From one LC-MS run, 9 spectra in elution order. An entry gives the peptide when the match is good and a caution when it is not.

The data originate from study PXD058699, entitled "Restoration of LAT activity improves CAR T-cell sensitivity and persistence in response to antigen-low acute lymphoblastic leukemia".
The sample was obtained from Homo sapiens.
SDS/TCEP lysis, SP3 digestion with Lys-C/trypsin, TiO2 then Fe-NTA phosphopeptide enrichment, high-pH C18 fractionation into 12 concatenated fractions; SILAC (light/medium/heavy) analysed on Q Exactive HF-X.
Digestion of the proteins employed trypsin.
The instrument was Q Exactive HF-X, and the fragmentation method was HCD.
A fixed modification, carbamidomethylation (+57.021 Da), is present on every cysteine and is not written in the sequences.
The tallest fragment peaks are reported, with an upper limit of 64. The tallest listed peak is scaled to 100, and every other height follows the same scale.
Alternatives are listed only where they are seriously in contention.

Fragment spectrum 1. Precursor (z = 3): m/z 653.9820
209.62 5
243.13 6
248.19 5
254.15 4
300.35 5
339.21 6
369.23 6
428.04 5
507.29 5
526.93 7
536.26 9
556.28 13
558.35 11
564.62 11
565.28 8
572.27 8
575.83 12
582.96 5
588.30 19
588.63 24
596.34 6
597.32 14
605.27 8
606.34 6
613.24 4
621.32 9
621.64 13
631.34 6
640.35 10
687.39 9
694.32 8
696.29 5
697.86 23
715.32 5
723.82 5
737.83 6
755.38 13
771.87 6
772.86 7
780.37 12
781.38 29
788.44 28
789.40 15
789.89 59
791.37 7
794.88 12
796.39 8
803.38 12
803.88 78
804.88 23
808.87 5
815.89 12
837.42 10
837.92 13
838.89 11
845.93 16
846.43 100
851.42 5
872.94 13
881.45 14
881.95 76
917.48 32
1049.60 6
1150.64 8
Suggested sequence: VALS[+79.9663]DDETK[+4.0251]ETENMR[+6.0201]K[+4.0251] - almost certain, 99%
Backbone bonds with an ion: 9 of 15
Source protein: DNA polymerase delta subunit 3 (POLD3, Q15054)
Location: 304-319
Measured neutral mass: 1958.924 Da
Fragment matches: y4 558.35, y5 687.39, y6 788.44, y7 917.48, y8 1049.60, y9 1150.64, y9 2+ 575.83, y10 2+ 640.35, y11 2+ 697.86, y12 2+ 755.38, y10-H2O 2+ 631.34, y13-H3PO4 2+ 789.89, y14-H3PO4 2+ 846.43, y15-H3PO4 2+ 881.95, p-H3PO4 3+ 621.32

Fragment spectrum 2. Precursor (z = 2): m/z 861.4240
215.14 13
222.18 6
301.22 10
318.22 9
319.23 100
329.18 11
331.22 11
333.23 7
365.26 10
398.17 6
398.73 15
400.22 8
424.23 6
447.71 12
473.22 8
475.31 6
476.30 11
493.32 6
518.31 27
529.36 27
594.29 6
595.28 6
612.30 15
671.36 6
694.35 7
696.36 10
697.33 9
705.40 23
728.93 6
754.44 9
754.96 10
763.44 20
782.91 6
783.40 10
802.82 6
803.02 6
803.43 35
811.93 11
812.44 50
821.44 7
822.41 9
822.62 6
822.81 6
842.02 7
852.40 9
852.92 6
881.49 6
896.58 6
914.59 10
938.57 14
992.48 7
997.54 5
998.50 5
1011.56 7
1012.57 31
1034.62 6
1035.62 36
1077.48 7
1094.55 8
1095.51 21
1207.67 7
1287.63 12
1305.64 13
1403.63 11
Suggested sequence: TLNAET[+79.9663]PK[+4.0251]SS[+79.9663]PLPAK[+4.0251] - highly likely, 95%
Backbone bonds with an ion: 9 of 14
Source protein: 7SK snRNA methylphosphate capping enzyme (MEPCE, Q7L2J0)
Location: 208-222
Measured neutral mass: 1720.833 Da
Fragment matches: y2 222.18, y3 319.23, y5 529.36, y6 696.36, y7 783.40, y9 1012.57, y12 2+ 697.33, b2 215.14, b3 329.18, b4 400.22, b12 1403.63, y3-H2O 301.22, y9-H3PO4 914.59, b6-H3PO4 612.30, b10-H3PO4 1095.51, b12-H3PO4 1305.64, p-H3PO4 2+ 812.44, p-NH3 2+ 852.92, internal-PK[+4.0251]SS[+79.9663]PL 694.35

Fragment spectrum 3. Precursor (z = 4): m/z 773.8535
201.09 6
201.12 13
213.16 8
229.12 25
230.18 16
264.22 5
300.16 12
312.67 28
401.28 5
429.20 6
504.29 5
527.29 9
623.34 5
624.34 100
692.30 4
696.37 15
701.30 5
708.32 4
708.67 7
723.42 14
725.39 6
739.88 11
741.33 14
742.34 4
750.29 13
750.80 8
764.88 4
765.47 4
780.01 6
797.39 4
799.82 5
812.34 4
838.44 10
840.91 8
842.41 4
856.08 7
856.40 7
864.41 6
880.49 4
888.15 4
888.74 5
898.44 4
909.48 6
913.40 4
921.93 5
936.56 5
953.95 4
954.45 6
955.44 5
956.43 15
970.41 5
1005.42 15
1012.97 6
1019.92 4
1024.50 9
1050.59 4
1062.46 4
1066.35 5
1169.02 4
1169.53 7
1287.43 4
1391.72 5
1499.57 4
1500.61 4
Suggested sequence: LDAEPK[+4.0251]PCS[+79.9663]DTNSDSPDEGLDHNIHIK[+4.0251] - more likely than not, 65% / LDAEPK[+4.0251]PCSDT[+79.9663]NSDSPDEGLDHNIHIK[+4.0251] - less likely, 30% / LDAEPK[+4.0251]PCSDTNS[+79.9663]DSPDEGLDHNIHIK[+4.0251] - less likely, 5%
Too few site-determining ions to place the modification firmly.
Source protein: Zinc finger protein Rlf (RLF, Q13129)
Location: 1008-1034
Measured neutral mass: 3091.385 Da
Fragment matches, taking the likeliest candidate: y2 264.22, y3 401.28, y6 765.47, y7 880.49, y9 1050.59, y12 1391.72, y12 2+ 696.37, y13 2+ 739.88, y14 2+ 797.39, y15 2+ 840.91, y21 3+ 812.34, y23 3+ 888.74, y25 3+ 955.44, b2 229.12, b3 300.16, b4 429.20, y21-H3PO4 2+ 1169.02, b8-NH3 898.44, a2 201.12, y21-H3PO4 2+ 13C 1169.53

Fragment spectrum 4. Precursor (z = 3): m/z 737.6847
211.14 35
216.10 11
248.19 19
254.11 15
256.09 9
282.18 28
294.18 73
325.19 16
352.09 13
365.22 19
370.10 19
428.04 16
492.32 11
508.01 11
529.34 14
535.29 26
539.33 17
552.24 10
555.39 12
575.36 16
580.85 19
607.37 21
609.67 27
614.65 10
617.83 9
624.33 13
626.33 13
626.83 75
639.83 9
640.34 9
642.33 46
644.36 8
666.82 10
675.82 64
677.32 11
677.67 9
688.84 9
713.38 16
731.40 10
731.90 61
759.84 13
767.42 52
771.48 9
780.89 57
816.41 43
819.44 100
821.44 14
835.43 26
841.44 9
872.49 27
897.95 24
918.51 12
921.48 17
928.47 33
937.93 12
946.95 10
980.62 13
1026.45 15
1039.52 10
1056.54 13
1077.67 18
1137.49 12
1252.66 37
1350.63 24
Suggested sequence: TST[+79.9663]PLAPLPVQSQS[+79.9663]DTK[+4.0251]DR[+6.0201] - about even, 40% / T[+79.9663]STPLAPLPVQSQS[+79.9663]DTK[+4.0251]DR[+6.0201] - less likely, 25% / TS[+79.9663]TPLAPLPVQSQS[+79.9663]DTK[+4.0251]DR[+6.0201] - less likely, 15% / TST[+79.9663]PLAPLPVQS[+79.9663]QSDTK[+4.0251]DR[+6.0201] - less likely, 10%
Too few site-determining ions to place the modification firmly.
Source protein: [F-actin]-monooxygenase MICAL3 (MICAL3, Q7RTP6)
Location: 1289-1307
Measured neutral mass: 2210.032 Da
Fragment matches, taking the likeliest candidate: y4 529.34, y5 644.36, y8 1026.45, y11 1350.63, y11 2+ 675.82, y13 2+ 780.89, y14 2+ 816.41, y16 2+ 921.48, y16 3+ 614.65, b3 370.10, y6-H3PO4 713.38, y7-H3PO4 841.44, y8-H3PO4 928.47, y9-H3PO4 1056.54, y9-NH3 1137.49, y11-H3PO4 1252.66, y11-H3PO4 2+ 626.83, y11-H2O 2+ 666.82, y13-H3PO4 2+ 731.90, y14-H3PO4 2+ 767.42, y16-H3PO4 2+ 872.49, b3-H2O 352.09, b10-H2O 1039.52, internal-PL 211.14, internal-QS 216.10, internal-PLA 282.18, internal-PVQ 325.19, internal-PLAPL 492.32

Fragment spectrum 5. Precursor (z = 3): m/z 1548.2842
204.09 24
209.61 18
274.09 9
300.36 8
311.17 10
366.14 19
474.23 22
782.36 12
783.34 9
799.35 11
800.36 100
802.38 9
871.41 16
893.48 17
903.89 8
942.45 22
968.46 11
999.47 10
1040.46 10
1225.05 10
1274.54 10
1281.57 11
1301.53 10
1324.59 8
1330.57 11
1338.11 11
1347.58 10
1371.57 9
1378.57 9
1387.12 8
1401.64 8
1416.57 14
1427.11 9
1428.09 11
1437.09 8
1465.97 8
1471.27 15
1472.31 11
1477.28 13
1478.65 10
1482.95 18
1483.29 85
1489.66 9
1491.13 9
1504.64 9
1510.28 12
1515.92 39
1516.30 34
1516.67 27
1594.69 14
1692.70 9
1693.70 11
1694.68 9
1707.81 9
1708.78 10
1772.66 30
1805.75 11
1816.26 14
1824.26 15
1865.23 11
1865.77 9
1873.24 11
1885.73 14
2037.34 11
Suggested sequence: S[+79.9663]ETQHR[+6.0201]GSAPHSESDLPEQEEEILGS[+79.9663]DDDEQEDPNDYCK[+4.0251] - about even, 45% / SETQHR[+6.0201]GS[+79.9663]APHSESDLPEQEEEILGS[+79.9663]DDDEQEDPNDYCK[+4.0251] - less likely, 25% / SET[+79.9663]QHR[+6.0201]GSAPHSESDLPEQEEEILGS[+79.9663]DDDEQEDPNDYCK[+4.0251] - less likely, 10%
Too few site-determining ions to place the modification firmly.
Source protein: SRSF protein kinase 1 (SRPK1, Q96SB4)
Location: 26-64
Measured neutral mass: 4641.831 Da
Fragment matches, taking the likeliest candidate: y2 311.17, y3 474.23, y6 800.36, y10 1301.53, y11 1416.57, b11 1274.54, b15 1692.70, b16 1805.75, b23 2+ 1330.57, b24 2+ 1387.12, y6-H2O 782.36, y6-NH3 783.34, y15-H3PO4 1772.66, y16-H3PO4 1885.73, y24-H3PO4 2+ 1427.11, b8-H3PO4 871.41, b9-H3PO4 942.45, b15-H3PO4 1594.69, b16-H3PO4 1707.81, b22-H3PO4 2+ 1225.05, b23-H3PO4 2+ 1281.57, b24-H3PO4 2+ 1338.11, b24-NH3 2+ 1378.57, b33-H3PO4 2+ 1873.24, b15 13C 1693.70

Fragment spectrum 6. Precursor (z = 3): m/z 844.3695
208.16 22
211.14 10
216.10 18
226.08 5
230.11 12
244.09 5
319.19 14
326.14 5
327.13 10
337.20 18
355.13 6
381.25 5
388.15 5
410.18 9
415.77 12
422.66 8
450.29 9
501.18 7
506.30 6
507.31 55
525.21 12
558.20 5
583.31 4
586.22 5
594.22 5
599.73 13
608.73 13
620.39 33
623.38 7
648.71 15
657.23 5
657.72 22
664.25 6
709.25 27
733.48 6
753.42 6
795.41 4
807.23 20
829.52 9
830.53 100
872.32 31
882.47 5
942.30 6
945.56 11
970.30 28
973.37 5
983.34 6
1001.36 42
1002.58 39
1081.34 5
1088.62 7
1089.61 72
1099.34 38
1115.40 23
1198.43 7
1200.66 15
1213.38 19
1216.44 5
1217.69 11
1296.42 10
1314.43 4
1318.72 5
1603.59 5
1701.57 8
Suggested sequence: HGSGADS[+79.9663]DYENTQSGDPLLGLEGK[+4.0251] - almost certain, 99%
Backbone bonds with an ion: 17 of 23
Source protein: ARF GTPase-activating protein GIT1 (GIT1, Q9Y2X7)
Location: 590-613
Measured neutral mass: 2530.087 Da
Fragment matches: y2 208.16, y3 337.20, y4 450.29, y5 507.31, y6 620.39, y7 733.48, y8 830.53, y8 2+ 415.77, y9 945.56, y10 1002.58, y11 1089.61, y13 1318.72, b5 410.18, b6 525.21, b8 807.23, b9 970.30, b10 1099.34, b11 1213.38, b12 1314.43, b12 2+ 657.72, b16 1701.57, y3-H2O 319.19, b7-H3PO4 594.22, b8-H3PO4 709.25, b8-H3PO4 2+ 355.13, b9-H3PO4 872.32, b10-H3PO4 1001.36, b10-H2O 1081.34, b10-H3PO4 2+ 501.18, b11-H3PO4 1115.40, b11-H3PO4 2+ 558.20, b12-H3PO4 1216.44, b12-H2O 1296.42, b12-H3PO4 2+ 608.73, b12-H2O 2+ 648.71, b16-H3PO4 1603.59, a9 942.30, internal-PL 211.14, internal-NT 216.10, internal-EN-H2O 226.08, internal-TQ 230.11, internal-EN 244.09, internal-PLLG 381.25, internal-QSGD 388.15, internal-PLLGLE 623.38

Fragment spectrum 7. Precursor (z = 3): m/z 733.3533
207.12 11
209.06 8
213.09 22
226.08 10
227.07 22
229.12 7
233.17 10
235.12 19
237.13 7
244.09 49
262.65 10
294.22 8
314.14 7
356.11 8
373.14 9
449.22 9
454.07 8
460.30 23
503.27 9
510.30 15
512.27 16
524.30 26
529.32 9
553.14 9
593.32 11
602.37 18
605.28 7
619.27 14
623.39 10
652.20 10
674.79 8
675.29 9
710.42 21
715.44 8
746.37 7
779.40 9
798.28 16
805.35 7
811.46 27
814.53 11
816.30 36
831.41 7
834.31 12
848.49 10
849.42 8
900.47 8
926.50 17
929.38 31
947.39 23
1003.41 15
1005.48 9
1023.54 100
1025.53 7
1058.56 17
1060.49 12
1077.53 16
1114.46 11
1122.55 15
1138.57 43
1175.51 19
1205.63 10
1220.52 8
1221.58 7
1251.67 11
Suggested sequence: R[+6.0201]GS[+79.9663]GDTSSLIDPDTSLSELR[+6.0201] - about even, 40% / R[+6.0201]GSGDT[+79.9663]SSLIDPDTSLSELR[+6.0201] - about even, 40% / R[+6.0201]GSGDTS[+79.9663]SLIDPDTSLSELR[+6.0201] - less likely, 15%
Too few site-determining ions to place the modification firmly.
Source protein: Leucine-rich repeat flightless-interacting protein 2 (LRRFIP2, Q9Y608)
Location: 326-345
Measured neutral mass: 2197.038 Da
Fragment matches, taking the likeliest candidate: y2 294.22, y4 510.30, y5 623.39, y6 710.42, y7 811.46, y8 926.50, y9 1023.54, y9 2+ 512.27, y10 1138.57, y11 1251.67, b8 834.31, b9 947.39, b10 1060.49, b11 1175.51, y9-H2O 2+ 503.27, b8-H2O 816.30, b9-H3PO4 849.42, b9-H2O 929.38, b11-H3PO4 1077.53, internal-DP 213.09, internal-ID 229.12, internal-PDT 314.14

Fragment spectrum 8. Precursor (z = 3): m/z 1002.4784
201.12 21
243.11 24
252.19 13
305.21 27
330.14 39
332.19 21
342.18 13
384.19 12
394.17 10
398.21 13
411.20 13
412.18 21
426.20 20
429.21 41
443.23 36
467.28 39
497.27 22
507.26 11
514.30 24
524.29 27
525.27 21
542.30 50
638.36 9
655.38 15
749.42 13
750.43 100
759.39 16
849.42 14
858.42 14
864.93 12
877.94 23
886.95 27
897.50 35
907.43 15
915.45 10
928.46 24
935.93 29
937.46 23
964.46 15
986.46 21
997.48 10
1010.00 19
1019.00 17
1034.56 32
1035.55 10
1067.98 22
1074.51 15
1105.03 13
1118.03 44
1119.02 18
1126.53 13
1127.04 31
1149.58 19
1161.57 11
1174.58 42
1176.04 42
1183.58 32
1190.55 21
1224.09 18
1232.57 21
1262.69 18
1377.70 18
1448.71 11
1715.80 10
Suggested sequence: LSGGQVLSEYTGPTS[+79.9663]ADLDHFPSVSQTK[+4.0251] - highly likely, 90% / LSGGQVLSEYTGPT[+79.9663]SADLDHFPSVSQTK[+4.0251] - less likely, 10%
Too few site-determining ions to place the modification firmly.
Backbone bonds with an ion: 16 of 27
Source protein: E3 ubiquitin-protein ligase RNF169 (RNF169, Q8NCN4)
Location: 484-511
Measured neutral mass: 3004.413 Da
Fragment matches, taking the likeliest candidate: y2 252.19, y4 467.28, y7 750.43, y8 897.50, y9 1034.56, y10 1149.58, y11 1262.69, y12 1377.70, y16 2+ 907.43, y17 2+ 935.93, y18 2+ 986.46, y19 2+ 1067.98, y21 2+ 1176.04, y22 2+ 1232.57, b2 201.12, b5 443.23, b6 542.30, b7 655.38, y14-H3PO4 2+ 759.39, y16-H3PO4 2+ 858.42, y17-H3PO4 2+ 886.95, y18-H3PO4 2+ 937.46, y19-H3PO4 2+ 1019.00, y21-H3PO4 2+ 1127.04, y22-H3PO4 2+ 1183.58, b5-NH3 426.20, b6-H2O 524.29, b6-NH3 525.27, b7-NH3 638.36, b12-H2O 1174.58, a6 514.30, internal-GGQ 243.11, internal-SGGQ 330.14, internal-GGQV 342.18

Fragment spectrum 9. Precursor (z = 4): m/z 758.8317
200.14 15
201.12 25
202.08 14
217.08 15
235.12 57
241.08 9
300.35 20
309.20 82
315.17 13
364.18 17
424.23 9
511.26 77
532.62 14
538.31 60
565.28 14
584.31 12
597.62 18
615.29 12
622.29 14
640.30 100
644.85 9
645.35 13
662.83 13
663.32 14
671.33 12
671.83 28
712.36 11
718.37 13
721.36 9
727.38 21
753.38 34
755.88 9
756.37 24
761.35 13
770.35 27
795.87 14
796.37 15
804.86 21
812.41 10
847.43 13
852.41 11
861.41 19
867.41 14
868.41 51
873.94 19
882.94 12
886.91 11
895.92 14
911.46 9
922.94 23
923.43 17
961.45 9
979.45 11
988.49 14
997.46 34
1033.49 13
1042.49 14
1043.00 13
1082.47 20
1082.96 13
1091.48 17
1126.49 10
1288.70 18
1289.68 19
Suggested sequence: HPFS[+79.9663]GEER[+6.0201]VDSLVS[+79.9663]LSEEDLESDQR[+6.0201] - about even, 55% / HPFSGEER[+6.0201]VDS[+79.9663]LVS[+79.9663]LSEEDLESDQR[+6.0201] - about even, 40%
Too few site-determining ions to place the modification firmly.
Source protein: A-kinase anchor protein 13 (AKAP13, Q12802)
Location: 1632-1656
Measured neutral mass: 3031.298 Da
Fragment matches, taking the likeliest candidate: y2 309.20, y3 424.23, y4 511.26, y5 640.30, y6 753.38, y7 868.41, y8 997.46, y9 1126.49, b2 235.12, b13 2+ 770.35, b18 2+ 1082.96, y5-H2O 622.29, b11-H3PO4 2+ 615.29, b12-H3PO4 2+ 671.83, b13-H3PO4 2+ 721.36, b13-H2O 2+ 761.35, b14-H3PO4 2+ 804.86, b15-H3PO4 2+ 861.41, b19-H3PO4 2+ 1091.48, internal-SL 201.12, internal-SE 217.08